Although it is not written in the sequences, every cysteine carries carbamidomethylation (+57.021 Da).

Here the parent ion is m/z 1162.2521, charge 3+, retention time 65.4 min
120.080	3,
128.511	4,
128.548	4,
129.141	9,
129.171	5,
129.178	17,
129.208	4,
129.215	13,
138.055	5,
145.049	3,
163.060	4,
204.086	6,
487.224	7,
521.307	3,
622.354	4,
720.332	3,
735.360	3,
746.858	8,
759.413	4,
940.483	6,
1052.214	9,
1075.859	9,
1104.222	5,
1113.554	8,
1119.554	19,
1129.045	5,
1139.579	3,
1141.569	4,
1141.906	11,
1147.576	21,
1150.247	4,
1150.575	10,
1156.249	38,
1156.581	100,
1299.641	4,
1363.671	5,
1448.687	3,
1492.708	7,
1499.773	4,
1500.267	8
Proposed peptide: TNDRPSIGNLAGANSLLNALPEEVIQHTFNLK, carrying a calcium ion in place of two protons (+37.947 Da) at an undetermined site
Probability: 0.40
Observed mass: 3483.734 Da
Ions assigned:
  521.307 y4
  622.354 y5
  759.413 y6
  1492.708 y12
  746.858 y12²⁺
  1499.773 y28²⁺
  1052.214 y29³⁺
  487.224 b4
  1139.579 b11
  940.483 b19²⁺
  1129.045 b22²⁺
  1299.641 b25²⁺
  1363.671 b26²⁺
  1156.249 p-H2O³⁺
  1156.581 p-NH3³⁺
  120.080 immonium F
  1500.267 y28²⁺ M+1

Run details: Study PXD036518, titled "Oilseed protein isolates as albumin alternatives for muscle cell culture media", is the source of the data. Experimental condition: organism: Glycine max; material: soybean protein isolate; extract: alkaline extraction, acid precipitation, soluble at pH 7.2, ultrafiltration 3 kDa. The protease used was trypsin. How were the spectra acquired? On Orbitrap Exploris 480, using HCD.